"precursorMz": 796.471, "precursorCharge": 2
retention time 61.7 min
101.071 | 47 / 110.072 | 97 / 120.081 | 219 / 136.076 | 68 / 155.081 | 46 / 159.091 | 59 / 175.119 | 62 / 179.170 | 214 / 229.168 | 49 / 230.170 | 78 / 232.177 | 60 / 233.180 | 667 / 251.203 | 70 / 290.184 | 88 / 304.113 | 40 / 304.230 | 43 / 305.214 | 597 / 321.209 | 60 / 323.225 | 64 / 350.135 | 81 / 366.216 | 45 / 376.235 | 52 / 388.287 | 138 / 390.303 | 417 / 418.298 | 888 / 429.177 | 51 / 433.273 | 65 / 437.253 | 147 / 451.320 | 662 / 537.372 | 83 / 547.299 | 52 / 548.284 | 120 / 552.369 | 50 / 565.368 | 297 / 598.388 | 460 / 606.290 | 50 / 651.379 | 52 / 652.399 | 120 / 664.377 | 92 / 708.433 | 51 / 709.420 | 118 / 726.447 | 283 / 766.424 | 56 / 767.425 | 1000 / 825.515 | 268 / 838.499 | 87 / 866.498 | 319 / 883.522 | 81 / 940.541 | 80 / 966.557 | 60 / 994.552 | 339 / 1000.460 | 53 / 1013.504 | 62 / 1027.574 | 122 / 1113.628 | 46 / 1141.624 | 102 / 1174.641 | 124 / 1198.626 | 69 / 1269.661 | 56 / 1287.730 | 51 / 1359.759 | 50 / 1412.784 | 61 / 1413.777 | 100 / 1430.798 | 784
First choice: (tmtpro)-LFSDVQFK(tmtpro), 0.99
Chemical formula: C63[13C]14H120N12[15N]4O19 | Explained intensity: 63% | Cleavages seen: 7 of 7 | Protein match: X-ray repair cross-complementing protein 6 (XRCC6, P12956) | Taxon: Homo sapiens | Peptide ends: one end was not made by the enzyme | Residues the ladder does not order: none
Peak identities: 101.071 is Q immonium; 120.081 is F immonium; 305.214 is whole tag; 350.135 is int(FSD); 390.303 is a(1)+; 418.298 is b(1)+; 451.320 is y(1)+; 537.372 is a(2)+; 565.368 is b(2)+; 598.388 is y(2)+; 652.399 is b(3)+; 708.433 is y(3)-H2O+; 709.420 is y(3)-NH3+; 726.447 is y(3)+; 767.425 is b(4)+; 825.515 is y(4)+; 838.499 is a(5)+; 866.498 is b(5)+; 940.541 is y(5)+; 966.557 is a(6)+; 994.552 is b(6)+; 1027.574 is y(6)+; 1113.628 is a(7)+; 1141.624 is b(7)+; 1174.641 is y(7)+

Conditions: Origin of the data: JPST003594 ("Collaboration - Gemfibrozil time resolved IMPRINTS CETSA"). The material is from Homo sapiens. Protein cleavage by trypsin. Mass spectrometer: Q Exactive. Fragmentation method: HCD.